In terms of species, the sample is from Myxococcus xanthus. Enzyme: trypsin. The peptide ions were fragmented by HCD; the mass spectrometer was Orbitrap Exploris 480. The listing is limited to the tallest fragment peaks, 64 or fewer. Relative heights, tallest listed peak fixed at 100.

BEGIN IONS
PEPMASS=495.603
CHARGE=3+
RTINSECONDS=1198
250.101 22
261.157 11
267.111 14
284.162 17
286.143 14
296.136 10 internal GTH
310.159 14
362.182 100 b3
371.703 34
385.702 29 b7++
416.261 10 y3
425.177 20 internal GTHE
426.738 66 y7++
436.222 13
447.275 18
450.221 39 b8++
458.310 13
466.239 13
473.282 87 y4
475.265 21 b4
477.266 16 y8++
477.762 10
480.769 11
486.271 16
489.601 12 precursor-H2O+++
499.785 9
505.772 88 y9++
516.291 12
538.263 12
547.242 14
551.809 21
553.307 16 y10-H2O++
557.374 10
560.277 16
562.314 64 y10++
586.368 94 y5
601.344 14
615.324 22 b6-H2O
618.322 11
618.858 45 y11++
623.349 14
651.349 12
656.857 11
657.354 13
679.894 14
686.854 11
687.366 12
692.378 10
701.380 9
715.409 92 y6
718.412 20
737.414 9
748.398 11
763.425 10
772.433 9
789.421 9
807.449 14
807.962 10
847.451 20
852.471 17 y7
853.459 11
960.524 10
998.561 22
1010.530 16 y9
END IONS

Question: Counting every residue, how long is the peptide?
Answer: 13 residues.

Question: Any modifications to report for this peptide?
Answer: Yes. Modification(s): cyclisation to pyroglutamate on the N-terminus.

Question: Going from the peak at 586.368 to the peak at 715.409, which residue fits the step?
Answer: The step is 129.041; glutamate (E) has residue mass 129.043 and matches it.

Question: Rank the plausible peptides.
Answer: (-17.03)-QHLIGTHEIGLQR
How sure: 0.99
Other possibilities: n/a

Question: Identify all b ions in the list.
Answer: b3, b4, b7 and b8.

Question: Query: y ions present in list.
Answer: y3, y4, y5, y6, y7, y8, y9, y10 and y11.

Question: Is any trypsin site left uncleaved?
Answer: There are none.

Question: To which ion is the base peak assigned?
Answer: The ion at m/z 362.182 is b3, corresponding to the first 3 residues (QHL), charge 1+.